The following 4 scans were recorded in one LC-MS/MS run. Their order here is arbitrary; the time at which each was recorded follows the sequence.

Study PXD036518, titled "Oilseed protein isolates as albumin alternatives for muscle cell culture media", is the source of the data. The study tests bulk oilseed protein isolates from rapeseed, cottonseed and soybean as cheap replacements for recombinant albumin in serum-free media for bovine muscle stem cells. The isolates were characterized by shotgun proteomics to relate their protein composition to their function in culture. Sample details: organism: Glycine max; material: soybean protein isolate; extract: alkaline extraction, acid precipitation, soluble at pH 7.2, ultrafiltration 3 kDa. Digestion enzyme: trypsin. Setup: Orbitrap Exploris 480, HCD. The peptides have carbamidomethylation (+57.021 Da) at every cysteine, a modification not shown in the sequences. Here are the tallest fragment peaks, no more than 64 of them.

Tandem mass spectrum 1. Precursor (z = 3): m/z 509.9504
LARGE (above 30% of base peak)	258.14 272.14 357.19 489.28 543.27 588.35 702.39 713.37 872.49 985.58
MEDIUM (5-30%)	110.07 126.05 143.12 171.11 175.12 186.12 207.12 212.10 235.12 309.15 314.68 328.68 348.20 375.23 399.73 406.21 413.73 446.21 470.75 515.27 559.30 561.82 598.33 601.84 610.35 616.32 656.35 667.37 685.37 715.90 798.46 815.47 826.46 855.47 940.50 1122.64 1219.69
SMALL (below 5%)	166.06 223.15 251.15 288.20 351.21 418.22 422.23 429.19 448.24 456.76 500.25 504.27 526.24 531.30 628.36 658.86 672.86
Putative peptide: PPNPHIGINVNSIR (confidence 99%)
Peak identities: 110.07 = immonium H | 143.12 = internal IG-CO | 171.11 = internal IG | 175.12 = y1 | 207.12 = internal PH-CO | 212.10 = internal PN | 223.15 = internal HI-CO | 235.12 = internal PH | 251.15 = internal HI | 272.14 = b5++ | 288.20 = y2 | 309.15 = b3 | 328.68 = b6++ | 348.20 = internal PHI | 357.19 = b7++ | 375.23 = y3 | 406.21 = b4 | 413.73 = b8++ | 446.21 = internal PNPH | 470.75 = b9++ | 489.28 = y4 | 504.27 = p-NH3+++ | 515.27 = a5 | 526.24 = b5-NH3 | 543.27 = b5 | 559.30 = internal PNPHI | 561.82 = y10++ | 588.35 = y5 | 601.84 = y11-NH3++ | 610.35 = y11++ | 616.32 = internal PNPHIG | 628.36 = a6 | 656.35 = b6 | 658.86 = y12-NH3++ | 667.37 = y12++ | 685.37 = y6-NH3 | 702.39 = y6 | 713.37 = b7 | 715.90 = y13++ | 798.46 = a8 | 815.47 = y7 | 826.46 = b8 | 855.47 = y8-NH3 | 872.49 = y8 | 940.50 = b9 | 985.58 = y9 | 1122.64 = y10 | 1219.69 = y11
tR = 41.3 min

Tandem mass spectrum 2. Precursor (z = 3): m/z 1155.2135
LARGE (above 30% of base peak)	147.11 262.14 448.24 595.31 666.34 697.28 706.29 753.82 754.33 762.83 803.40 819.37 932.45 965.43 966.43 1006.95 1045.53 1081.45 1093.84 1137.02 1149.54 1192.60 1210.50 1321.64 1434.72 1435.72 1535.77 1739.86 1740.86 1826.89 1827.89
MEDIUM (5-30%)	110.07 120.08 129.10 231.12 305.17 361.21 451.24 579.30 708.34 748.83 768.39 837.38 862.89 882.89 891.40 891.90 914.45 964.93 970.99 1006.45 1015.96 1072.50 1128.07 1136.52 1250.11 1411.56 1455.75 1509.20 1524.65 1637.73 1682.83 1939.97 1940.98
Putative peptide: GKHQQEEEN[Deamidated]EGGSILSGFTLEFLEHAFSVDK (confidence 98%)
Peak identities: 110.07 = immonium H | 120.08 = immonium F | 129.10 = y1-H2O | 147.11 = y1 | 262.14 = y2 | 305.17 = b3-H2O | 361.21 = y3 | 448.24 = y4 | 451.24 = b4 | 579.30 = b5 | 595.31 = y5 | 666.34 = y6 | 697.28 = b13-H2O++ | 706.29 = b13++ | 708.34 = b6 | 753.82 = b14-H2O++ | 754.33 = b14-H2O++ isotope | 762.83 = b14++ | 768.39 = y13++ | 803.40 = y7 | 819.37 = b15++ | 837.38 = b7 | 862.89 = b16++ | 882.89 = b17-NH3++ | 891.40 = b17++ | 891.90 = b17++ isotope | 932.45 = y8 | 964.93 = b18++ | 965.43 = b18++ isotope | 966.43 = b8 | 1006.45 = b19-H2O++ | 1006.95 = b19-NH3++ | 1045.53 = y9 | 1081.45 = b9 | 1136.52 = b21++ | 1137.02 = b21++ isotope | 1149.54 = p-NH3+++ | 1192.60 = y10 | 1210.50 = b10 | 1321.64 = y11 | 1411.56 = b13 | 1434.72 = y12 | 1435.72 = y12 isotope | 1524.65 = b14 | 1535.77 = y13 | 1637.73 = b15 | 1682.83 = y14 | 1739.86 = y15 | 1740.86 = y15 isotope | 1826.89 = y16 | 1827.89 = y16 isotope | 1939.97 = y17 | 1940.98 = y17 isotope
tR = 65.6 min

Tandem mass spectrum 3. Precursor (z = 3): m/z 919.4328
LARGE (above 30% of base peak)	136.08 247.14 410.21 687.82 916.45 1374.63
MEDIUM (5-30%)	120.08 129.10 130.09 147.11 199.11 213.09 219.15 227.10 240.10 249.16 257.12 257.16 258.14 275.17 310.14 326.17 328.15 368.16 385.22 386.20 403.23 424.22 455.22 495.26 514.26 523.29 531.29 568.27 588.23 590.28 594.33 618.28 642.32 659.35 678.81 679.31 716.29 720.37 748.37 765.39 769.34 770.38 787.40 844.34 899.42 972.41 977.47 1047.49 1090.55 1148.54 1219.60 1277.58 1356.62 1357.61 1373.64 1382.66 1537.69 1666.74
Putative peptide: VFYLAGNPDIEYPETMQ[Deamidated]QQQQQK (confidence 95%)
Peak identities: 120.08 = immonium F | 129.10 = y1-H2O | 130.09 = y1-NH3 | 136.08 = immonium Y | 147.11 = y1 | 199.11 = internal PE-CO | 213.09 = internal PD | 219.15 = a2 | 227.10 = internal PE | 247.14 = b2 | 257.12 = internal QQ | 257.16 = y2-H2O | 258.14 = y2-NH3 | 275.17 = y2 | 310.14 = internal PET-H2O | 326.17 = internal PDI | 328.15 = internal PET | 385.22 = y3-H2O | 386.20 = y3-NH3 | 403.23 = y3 | 410.21 = b3 | 424.22 = internal FYL | 455.22 = internal PDIE | 495.26 = internal FYLA | 514.26 = y4-NH3 | 523.29 = b4 | 531.29 = y4 | 588.23 = internal PETMQ[Deamidated] | 594.33 = b5 | 618.28 = internal PDIEY | 642.32 = y5-NH3 | 659.35 = y5 | 678.81 = y11-H2O++ | 679.31 = y11-NH3++ | 687.82 = y11++ | 716.29 = internal PETMQ[Deamidated]Q | 748.37 = b7-NH3 | 765.39 = b7 | 769.34 = y12++ | 770.38 = y6-NH3 | 787.40 = y6 | 899.42 = y7-NH3 | 916.45 = y7 | 977.47 = b9 | 1047.49 = y8 | 1090.55 = b10 | 1148.54 = y9 | 1219.60 = b11 | 1277.58 = y10 | 1356.62 = y11-H2O | 1357.61 = y11-NH3 | 1374.63 = y11 | 1382.66 = b12 | 1537.69 = y12 | 1666.74 = y13
tR = 55.7 min

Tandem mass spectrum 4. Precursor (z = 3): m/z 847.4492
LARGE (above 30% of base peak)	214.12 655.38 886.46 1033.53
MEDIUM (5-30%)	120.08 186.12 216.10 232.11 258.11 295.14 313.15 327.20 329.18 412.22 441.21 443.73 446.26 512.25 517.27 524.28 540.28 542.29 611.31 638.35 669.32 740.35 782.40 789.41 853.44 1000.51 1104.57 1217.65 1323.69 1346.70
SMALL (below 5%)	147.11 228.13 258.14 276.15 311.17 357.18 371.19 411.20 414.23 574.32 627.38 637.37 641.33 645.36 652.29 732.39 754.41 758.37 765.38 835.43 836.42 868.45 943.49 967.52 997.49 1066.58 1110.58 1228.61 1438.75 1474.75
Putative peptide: NVISQIPSQVQELAFPGSAQAVEK (confidence 99%)
Peak identities: 120.08 = immonium F | 147.11 = y1 | 186.12 = a2 | 214.12 = b2 | 216.10 = internal SQ | 228.13 = internal QV | 258.11 = internal QE | 258.14 = y2-H2O | 276.15 = y2 | 295.14 = internal PSQ-H2O | 311.17 = internal ISQ-H2O | 313.15 = internal PSQ | 327.20 = b3 | 329.18 = internal ISQ | 357.18 = internal VQE | 371.19 = internal QEL | 412.22 = internal PSQV | 414.23 = b4 | 441.21 = internal PGSAQ | 443.73 = y9++ | 446.26 = y4 | 512.25 = internal PGSAQA | 517.27 = y10++ | 524.28 = b5-H2O | 540.28 = internal PSQVQ | 542.29 = b5 | 574.32 = y5 | 627.38 = a6 | 637.37 = b6-H2O | 638.35 = b6-NH3 | 645.36 = y6 | 655.38 = b6 | 669.32 = internal PSQVQE | 732.39 = y7 | 789.41 = y8 | 868.45 = y9-H2O | 886.46 = y9 | 943.49 = y18++ | 967.52 = b9 | 1033.53 = y10 | 1066.58 = b10 | 1104.57 = y11 | 1217.65 = y12 | 1323.69 = b12 | 1346.70 = y13 | 1474.75 = y14
tR = 60.4 min